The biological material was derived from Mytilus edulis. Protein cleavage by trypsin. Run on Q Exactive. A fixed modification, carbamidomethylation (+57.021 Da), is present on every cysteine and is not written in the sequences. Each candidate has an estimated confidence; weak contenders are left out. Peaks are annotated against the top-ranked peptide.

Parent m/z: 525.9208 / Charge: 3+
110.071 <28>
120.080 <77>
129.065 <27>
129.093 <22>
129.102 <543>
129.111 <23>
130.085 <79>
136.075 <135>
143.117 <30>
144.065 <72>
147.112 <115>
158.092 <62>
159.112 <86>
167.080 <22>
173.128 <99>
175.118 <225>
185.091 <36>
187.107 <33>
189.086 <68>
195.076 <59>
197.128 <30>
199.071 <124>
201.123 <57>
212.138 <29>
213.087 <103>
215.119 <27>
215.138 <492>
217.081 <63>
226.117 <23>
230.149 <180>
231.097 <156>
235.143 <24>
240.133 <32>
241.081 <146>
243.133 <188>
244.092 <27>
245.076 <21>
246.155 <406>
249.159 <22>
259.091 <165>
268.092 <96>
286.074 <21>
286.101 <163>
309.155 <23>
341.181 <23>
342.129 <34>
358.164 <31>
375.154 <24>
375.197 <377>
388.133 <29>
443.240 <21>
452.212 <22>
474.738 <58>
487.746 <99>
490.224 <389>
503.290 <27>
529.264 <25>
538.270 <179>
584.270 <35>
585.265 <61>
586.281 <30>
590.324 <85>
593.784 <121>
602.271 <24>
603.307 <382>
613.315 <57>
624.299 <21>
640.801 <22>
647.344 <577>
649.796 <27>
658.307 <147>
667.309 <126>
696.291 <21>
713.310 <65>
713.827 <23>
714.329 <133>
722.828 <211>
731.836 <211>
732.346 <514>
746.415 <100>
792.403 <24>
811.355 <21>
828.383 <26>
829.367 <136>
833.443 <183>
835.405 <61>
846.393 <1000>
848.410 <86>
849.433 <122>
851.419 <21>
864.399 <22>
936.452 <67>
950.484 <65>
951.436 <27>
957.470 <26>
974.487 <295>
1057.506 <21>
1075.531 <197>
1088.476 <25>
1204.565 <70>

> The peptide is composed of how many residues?
Peptide length = 13 residues.

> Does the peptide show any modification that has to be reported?
Negative.

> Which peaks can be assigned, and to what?
175.118  y1 +R
246.155  y2 +A
375.197  y3 +E
490.224  y4 +D
603.307  y5 +L
732.346  y6 +E
846.393  y7 +N
974.487  y8 +K
487.746  y8²⁺
1075.531  y9 +T
538.270  y9²⁺
1204.565  y10 +E
667.309  y11²⁺ +E
731.836  y12²⁺ +E
243.133  b2 +IE
158.092  y1-NH3
586.281  y5-NH3
358.164  y6-NH3²⁺
828.383  y7-H2O
829.367  y7-NH3
529.264  y9-H2O²⁺
593.784  y10-H2O²⁺
658.307  y11-H2O²⁺
722.828  y12-H2O²⁺
215.138  a2
212.138  int TK-H2O
213.087  int ET-H2O
217.081  int DE-CO
230.149  int TK
231.097  int ET
241.081  int EE-H2O
244.092  int NE
245.076  int DE
259.091  int EE
388.133  int EEE
129.111  immonium R

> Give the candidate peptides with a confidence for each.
{"IEEETKNELDEAR": "confident"}

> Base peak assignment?
At m/z 846.393: y7, corresponding to the last 7 residues (NELDEAR), charge 1+.

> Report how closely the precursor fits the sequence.
The m/z should be 525.9214 in theory, so the error is -1.2 ppm.

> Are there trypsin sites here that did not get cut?
Uncut after K6; total 1.

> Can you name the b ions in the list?
b2.